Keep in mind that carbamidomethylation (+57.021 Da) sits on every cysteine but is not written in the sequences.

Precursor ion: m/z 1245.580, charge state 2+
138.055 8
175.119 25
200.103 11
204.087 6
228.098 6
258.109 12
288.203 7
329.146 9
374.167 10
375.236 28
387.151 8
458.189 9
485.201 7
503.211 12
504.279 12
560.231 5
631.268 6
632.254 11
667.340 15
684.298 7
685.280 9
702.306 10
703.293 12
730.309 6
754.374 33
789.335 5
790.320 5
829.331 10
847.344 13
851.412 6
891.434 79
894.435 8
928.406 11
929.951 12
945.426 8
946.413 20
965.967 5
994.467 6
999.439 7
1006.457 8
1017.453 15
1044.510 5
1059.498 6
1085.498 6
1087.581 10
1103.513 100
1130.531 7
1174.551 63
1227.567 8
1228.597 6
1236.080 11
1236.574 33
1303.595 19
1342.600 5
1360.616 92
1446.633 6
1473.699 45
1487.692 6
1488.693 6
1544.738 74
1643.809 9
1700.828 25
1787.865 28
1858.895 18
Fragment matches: 175.119 = y1, 200.103 = internal-AQ, 228.098 = b3-H2O, 258.109 = internal-QE, 288.203 = y2, 329.146 = internal-AQE, 374.167 = b4, 375.236 = y3, 387.151 = internal-QEE, 458.189 = internal-AQEE, 485.201 = b5-H2O, 503.211 = b5, 504.279 = y4, 632.254 = b6, 667.340 = y5, 685.280 = b7-H2O, 703.293 = b7, 754.374 = y6, 790.320 = b8, 829.331 = b9-H2O, 847.344 = b9, 891.434 = y7, 894.435 = y17++, 928.406 = b10-H2O, 929.951 = y18++, 946.413 = b10, 994.467 = y19++, 999.439 = b11-H2O, 1006.457 = y8, 1017.453 = b11, 1085.498 = y9-H2O, 1103.513 = y9, 1130.531 = b12, 1174.551 = y10, 1236.574 = prec-H2O++, 1303.595 = y11, 1342.600 = y12-H2O, 1360.616 = y12, 1473.699 = y13, 1544.738 = y14, 1643.809 = y15, 1700.828 = y16, 1787.865 = y17, 1858.895 = y18
Interpretation: SSAQEEASGVALGEAPDHSYESLR - fairly confident, 90%
Mods: none; Calculated monoisotopic mass: 2489.1306 Da; Cleavages seen: 20 of 23; Neutral mass: 2489.145 Da

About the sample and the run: The biological material was derived from Homo sapiens. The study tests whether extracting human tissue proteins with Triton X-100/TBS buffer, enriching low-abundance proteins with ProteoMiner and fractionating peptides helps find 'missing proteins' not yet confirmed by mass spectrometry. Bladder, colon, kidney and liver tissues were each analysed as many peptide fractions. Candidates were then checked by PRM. Experimental condition: material: kidney tissue; method: LC-MS/MS, Q Exactive HF. MS2 fragmentation method: HCD.